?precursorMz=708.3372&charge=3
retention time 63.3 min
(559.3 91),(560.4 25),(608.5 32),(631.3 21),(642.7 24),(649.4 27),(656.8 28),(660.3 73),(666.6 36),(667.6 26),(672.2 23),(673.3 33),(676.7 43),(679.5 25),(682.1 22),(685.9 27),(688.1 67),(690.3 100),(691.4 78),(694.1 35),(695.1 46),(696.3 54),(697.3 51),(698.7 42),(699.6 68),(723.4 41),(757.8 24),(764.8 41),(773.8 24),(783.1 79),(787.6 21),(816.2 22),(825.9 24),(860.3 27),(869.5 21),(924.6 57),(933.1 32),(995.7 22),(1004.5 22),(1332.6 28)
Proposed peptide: IAEDYMDNTPLSITPADTR
P(correct): 90%
Mods: none
Formula: C90H143N23O34S
Precursor error: +0.4 ppm
Backbone bonds with an ion: 4 of 18
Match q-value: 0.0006
Protein: UPF0597 protein CD630_32320 (CD630_32320, Q17ZX7)
Species: Clostridioides difficile
Order not shown by the fragments: I1-L11, S12-I13, P15-D17, T18-R19
Peak identities: {"y5": 559.3, "y5 isotope": 560.4, "y6": 660.3, "b6 or b13-H2O++": 723.4, "b14++": 783.1, "y8": 860.3, "b17++": 924.6, "b12-H2O": 1332.6}

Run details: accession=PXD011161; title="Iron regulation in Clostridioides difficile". Sample from Clostridioides difficile 050-P50-2011. Cells lysed by sonication in urea/thiourea/CHAPS buffer, acetone precipitation, SDS-PAGE with lanes cut into 10 slices, in-gel trypsin digestion; nanoLC (self-packed C18, 80 min acetic acid/acetonitrile gradient) on an Orbitrap Elite. Recorded for this sample: material: cells (cytoplasmic proteome); genotype: wild type; treatment: low iron; dose: 0.2 µM iron; time: exponential growth phase; medium: Clostridium difficile minimal medium (CDMM). The protein sample was treated with trypsin for digestion. Recorded with CID fragmentation (instrument: LTQ Orbitrap Elite). Fragments were measured at unit resolution, so match them within 0.5 m/z.